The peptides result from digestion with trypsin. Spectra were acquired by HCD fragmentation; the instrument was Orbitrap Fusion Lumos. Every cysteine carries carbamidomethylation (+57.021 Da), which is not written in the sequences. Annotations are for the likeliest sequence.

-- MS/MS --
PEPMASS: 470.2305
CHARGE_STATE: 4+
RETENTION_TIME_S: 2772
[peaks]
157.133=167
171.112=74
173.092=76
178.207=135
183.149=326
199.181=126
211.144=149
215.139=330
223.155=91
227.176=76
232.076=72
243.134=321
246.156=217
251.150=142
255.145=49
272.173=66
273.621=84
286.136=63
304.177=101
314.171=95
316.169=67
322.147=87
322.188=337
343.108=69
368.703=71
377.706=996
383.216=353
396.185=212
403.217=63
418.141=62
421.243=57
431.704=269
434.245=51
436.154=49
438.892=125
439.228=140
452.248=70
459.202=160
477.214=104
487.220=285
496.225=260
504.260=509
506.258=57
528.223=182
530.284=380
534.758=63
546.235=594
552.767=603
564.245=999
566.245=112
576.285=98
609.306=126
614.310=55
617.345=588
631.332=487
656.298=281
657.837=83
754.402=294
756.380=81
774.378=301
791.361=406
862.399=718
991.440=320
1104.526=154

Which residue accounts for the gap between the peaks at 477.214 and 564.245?
Spacing 87.031 -> serine (S), residue mass 87.032.

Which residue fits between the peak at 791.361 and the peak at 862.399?
The separation is 71.038, consistent with alanine (A) at residue mass 71.037.

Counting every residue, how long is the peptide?
16 residues.

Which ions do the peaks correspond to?
mz,ion
183.15,PL-CO internal
199.18,LL-CO internal
211.14,PL internal
215.14,LE-CO internal
227.18,LL internal
232.08,AC internal
243.13,LE internal
246.16,y2
273.62,b5-H2O++
314.17,LEA internal
316.17,y5++
322.15,b6-H2O++
383.22,y3
396.19,y6++
431.70,y7++
438.89,y11+++
439.23,y11+++ isotope
459.20,b4-H2O
477.21,b4
487.22,y8-H2O++
496.23,y8++
530.28,y4
546.24,b5-H2O
552.77,y9++
564.25,b5
609.31,y10++
614.31,y5-NH3
631.33,y5
657.84,y11++
774.38,b7
791.36,y6
862.40,y7
991.44,y8
1104.53,y9

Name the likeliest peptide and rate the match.
  KCSTSPLLEACTFHRA	99%
Looks chimeric with: AIHLTMPR [z=2] - y2 272.17, b3 322.19, y4 504.26, y5 617.35, y6 754.40